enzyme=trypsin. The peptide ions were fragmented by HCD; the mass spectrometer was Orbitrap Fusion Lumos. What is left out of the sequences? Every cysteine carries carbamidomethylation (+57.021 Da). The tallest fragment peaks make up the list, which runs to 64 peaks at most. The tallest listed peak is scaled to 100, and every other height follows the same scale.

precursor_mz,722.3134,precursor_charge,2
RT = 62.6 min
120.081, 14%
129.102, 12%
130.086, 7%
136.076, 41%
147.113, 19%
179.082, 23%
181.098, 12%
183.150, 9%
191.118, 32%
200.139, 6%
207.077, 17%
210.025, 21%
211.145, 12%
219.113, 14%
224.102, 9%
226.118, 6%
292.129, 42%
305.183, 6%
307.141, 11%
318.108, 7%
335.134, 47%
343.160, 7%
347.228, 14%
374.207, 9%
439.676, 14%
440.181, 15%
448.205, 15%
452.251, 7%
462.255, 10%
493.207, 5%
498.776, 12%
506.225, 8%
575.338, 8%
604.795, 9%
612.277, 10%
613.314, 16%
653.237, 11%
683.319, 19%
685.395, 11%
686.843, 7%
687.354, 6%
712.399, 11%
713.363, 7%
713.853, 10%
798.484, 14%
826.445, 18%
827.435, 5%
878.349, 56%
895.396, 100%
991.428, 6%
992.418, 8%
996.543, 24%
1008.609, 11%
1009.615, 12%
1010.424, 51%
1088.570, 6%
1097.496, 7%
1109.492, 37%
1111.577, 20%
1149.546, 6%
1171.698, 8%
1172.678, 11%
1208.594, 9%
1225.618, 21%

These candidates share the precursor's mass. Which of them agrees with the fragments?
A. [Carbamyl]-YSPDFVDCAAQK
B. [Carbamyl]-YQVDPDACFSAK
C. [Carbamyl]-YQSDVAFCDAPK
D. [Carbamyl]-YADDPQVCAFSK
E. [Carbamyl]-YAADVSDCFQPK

Candidate B: [Carbamyl]-YQVDPDACFSAK. The b and y ion matches total 2 for A, 11 for B, 4 for C, 4 for D and 2 for E.

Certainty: high
Assignments:
y1 147.11
y3 305.18
y4 452.25
y5 612.28
y6 683.32
y8 895.40
y8++ 448.21
y9 1010.42
y10 1109.49
b1 207.08
b2 335.13
y1-H2O 129.10
y1-NH3 130.09
y2-H2O 200.14
y9-H2O 992.42
b2-NH3 318.11
a1 179.08
a2 307.14
internal QVD 343.16
immonium F 120.08
immonium Y 136.08